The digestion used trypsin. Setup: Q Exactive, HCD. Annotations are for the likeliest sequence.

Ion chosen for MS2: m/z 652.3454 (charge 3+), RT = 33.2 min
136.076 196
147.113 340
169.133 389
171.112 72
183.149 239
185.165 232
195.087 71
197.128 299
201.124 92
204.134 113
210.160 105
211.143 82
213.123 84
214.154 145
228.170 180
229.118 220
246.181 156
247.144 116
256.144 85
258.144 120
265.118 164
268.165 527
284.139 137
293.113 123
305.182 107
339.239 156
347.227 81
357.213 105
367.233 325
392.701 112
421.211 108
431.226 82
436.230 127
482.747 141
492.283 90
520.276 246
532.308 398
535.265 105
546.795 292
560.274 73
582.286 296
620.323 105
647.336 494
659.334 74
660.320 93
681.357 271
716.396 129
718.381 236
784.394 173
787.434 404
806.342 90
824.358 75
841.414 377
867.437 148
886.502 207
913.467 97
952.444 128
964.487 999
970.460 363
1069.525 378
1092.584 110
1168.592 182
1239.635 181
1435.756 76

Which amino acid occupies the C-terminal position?
The residue is lysine (K).

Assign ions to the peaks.
147.113 (y1 +K), 246.181 (y2 +V), 347.227 (y3 +T), 532.308 (y5 +NA), 647.336 (y6 +N(deam)), 784.394 (y7 +H), 392.701 (y7 2+), 841.414 (y8 +G), 421.211 (y8 2+), 970.460 (y9 +E), 1069.525 (y10 +V), 535.265 (y10 2+), 1168.592 (y11 +V), 1239.635 (y12 +A), 620.323 (y12 2+), 1435.756 (y14 +PV), 718.381 (y14 2+), 228.170 (b2 +KV), 357.213 (b3 +E), 520.276 (b4 +Y), 716.396 (b6 +PV), 787.434 (b7 +A), 886.502 (b8 +V), 201.124 (y4-NH3 2+), 258.144 (y5-NH3 2+), 952.444 (y9-H2O), 210.160 (b2-H2O), 211.143 (b2-NH3), 492.283 (a4), 169.133 (int. PV-CO), 171.112 (int. VA), 195.087 (int. GH), 197.128 (int. PV), 229.118 (int. VE), 265.118 (int. EY-CO), 268.165 (int. PVA), 293.113 (int. EY), 367.233 (int. PVAV), 431.226 (int. YPVA), 136.076 (imm(Y))

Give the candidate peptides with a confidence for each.
#1 KVEYPVAVVEGHN(deam)NATVK, probability 95%

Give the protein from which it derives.
Molybdate-binding protein ModA (modA, P37329), residues 217 to 234.

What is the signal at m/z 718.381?
The peak at m/z 718.381 is y14 2+: the last 14 residues (PVAVVEGHNNATVK), charge 2+.

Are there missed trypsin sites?
Uncut after K1; total 1.

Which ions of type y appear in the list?
y1, y2, y3, y5, y6, y7, y8, y9, y10, y11, y12 and y14.